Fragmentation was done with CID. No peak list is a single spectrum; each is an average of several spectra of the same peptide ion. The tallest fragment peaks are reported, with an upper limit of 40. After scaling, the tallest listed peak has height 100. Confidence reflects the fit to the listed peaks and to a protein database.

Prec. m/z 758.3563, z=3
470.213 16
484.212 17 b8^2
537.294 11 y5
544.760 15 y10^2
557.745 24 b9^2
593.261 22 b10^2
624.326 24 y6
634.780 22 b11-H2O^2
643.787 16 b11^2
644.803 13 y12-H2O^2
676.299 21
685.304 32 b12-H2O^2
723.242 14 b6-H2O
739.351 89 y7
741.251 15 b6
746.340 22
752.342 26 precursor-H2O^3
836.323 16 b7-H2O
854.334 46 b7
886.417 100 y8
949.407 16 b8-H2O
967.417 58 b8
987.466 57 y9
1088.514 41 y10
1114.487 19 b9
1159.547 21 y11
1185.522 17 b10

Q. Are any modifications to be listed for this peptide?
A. Yes; carbamidomethylation on C4 and deamidation on N14.

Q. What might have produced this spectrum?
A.
1. EEAC(+57.02)HNLLFATTFN(+0.98)SYGGLK - confident, 99%

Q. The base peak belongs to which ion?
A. The peak at m/z 886.417 comes from y8, that is, the last 8 residues (FNSYGGLK), charge 1+.

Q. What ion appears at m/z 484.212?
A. Peak m/z 484.212 -> b8^2: the first 8 residues (EEACHNLL), charge 2+.